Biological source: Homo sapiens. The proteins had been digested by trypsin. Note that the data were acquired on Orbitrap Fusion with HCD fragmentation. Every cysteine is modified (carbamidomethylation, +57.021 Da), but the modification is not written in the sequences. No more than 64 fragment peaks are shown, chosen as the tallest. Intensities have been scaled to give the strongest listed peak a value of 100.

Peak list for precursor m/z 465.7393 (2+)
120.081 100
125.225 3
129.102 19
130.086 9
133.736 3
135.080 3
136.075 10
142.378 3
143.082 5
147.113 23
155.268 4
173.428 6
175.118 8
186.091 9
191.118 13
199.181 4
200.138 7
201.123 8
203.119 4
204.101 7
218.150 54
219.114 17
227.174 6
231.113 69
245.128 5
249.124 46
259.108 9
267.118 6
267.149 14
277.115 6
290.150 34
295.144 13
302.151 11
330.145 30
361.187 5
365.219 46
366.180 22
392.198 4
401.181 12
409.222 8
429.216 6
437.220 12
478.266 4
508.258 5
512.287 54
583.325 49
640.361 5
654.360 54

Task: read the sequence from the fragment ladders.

Converting the precursor at m/z 465.7393 (2+) to neutral mass gives 929.464 Da.

y ions, from the C-terminus, starting at water plus a proton (19.018):
y1 147.113: +128.095 = K
y2 218.150: +71.037 = A
y3 365.219: +147.069 = F
y4 512.287: +147.068 = F
y5 583.325: +71.038 = A
y6 654.360: +71.035 = A
The whole peptide (MH+) lies 276.11 above the last y ion, matching possibly E + F

These steps get as far as [276.11 Da]AAFFAK, leaving the gaps open.

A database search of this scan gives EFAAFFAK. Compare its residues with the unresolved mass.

276.11 Da is EF, whose residues add up to 276.111.
Its calculated mass is 929.465 Da, and the precursor gives 929.464.

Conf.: 0.99
Peak assignments:
y1 147.113
y2 218.150
y3 365.219
y4 512.287
y5 583.325
y6 654.360
b2 277.115
y1-H2O 129.102
y1-NH3 130.086
y2-H2O 200.138
y2-NH3 201.123
b2-H2O 259.108
b3-H2O 330.145
b4-H2O 401.181
a2 249.124
internal-AA 143.082
internal-FA-CO 191.118
internal-FA 219.114
internal-FF-CO 267.149
internal-FAA 290.150
internal-FF 295.144
internal-AFF 366.180
internal-FAAF 437.220
F immonium 120.081